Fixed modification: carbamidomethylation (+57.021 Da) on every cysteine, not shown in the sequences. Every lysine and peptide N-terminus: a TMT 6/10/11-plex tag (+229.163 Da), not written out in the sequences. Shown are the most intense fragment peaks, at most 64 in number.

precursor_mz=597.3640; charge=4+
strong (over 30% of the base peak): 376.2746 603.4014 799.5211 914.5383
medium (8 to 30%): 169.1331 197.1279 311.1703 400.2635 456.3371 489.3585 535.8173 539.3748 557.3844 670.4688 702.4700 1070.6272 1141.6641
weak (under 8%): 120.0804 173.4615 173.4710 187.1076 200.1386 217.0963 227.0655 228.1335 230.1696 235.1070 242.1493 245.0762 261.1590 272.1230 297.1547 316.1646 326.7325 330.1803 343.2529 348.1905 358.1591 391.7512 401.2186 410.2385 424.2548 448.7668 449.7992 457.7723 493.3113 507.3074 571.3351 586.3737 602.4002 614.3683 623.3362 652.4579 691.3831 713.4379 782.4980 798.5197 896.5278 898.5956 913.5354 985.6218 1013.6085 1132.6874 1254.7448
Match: LLTLEDVGAIFSVPVNLK
Estimated confidence: confident, 99%
Modifications: only the fixed ones
Molecular formula: C106[13C]8H190N22[15N]2O30
Cleavages seen: 16 of 17
Protein: Putative sequence-specific DNA binding protein (CTHT_0052830, G0SDS6)
Protein positions: 125-142
Neutral mass: 2385.427 Da
Fragment matches: imm. F (120.0804), VP-CO internal (169.1331), SV internal (187.1076), VP internal (197.1279), NL-CO internal (200.1386), FS-H2O internal (217.0963), ED-H2O internal (227.0655), NL internal (228.1335), whole tag (230.1696), FS internal (235.1070), GAI internal (242.1493), ED internal (245.0762), IF internal (261.1590), DVG internal (272.1230), PVN internal (311.1703), IFS-H2O internal (330.1803), b1+ (343.2529), IFS internal (348.1905), LED internal (358.1591), y1+ (376.2746), y5-NH3++ (391.7512), y5++ (400.2635), VPVN internal (410.2385), PVNL internal (424.2548), y6++ (449.7992), b2+ (456.3371), y2+ (489.3585), y7++ (493.3113), b3-H2O+ (539.3748), b3+ (557.3844), y3-NH3+ (586.3737), y3+ (603.4014), b4-H2O+ (652.4579), b4+ (670.4688), y4+ (702.4700), y5-NH3+ (782.4980), b6-H2O+ (896.5278), y6+ (898.5956), b6+ (914.5383), y7+ (985.6218), b7+ (1013.6085), b8+ (1070.6272), y8+ (1132.6874), b9+ (1141.6641), b10+ (1254.7448)

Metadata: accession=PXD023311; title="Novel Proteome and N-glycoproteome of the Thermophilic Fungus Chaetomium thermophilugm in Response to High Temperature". The sample derives from Thermochaetoides thermophila. Recorded for this sample: strain: CGMCC 3.17990; material: mycelium; medium: CCM medium; time: 3 days growth; temperature: 30, 50 and 55 °C mixed in one TMT set; fraction: 9. Proteolysis: trypsin. Instrument: Q Exactive Plus, HCD.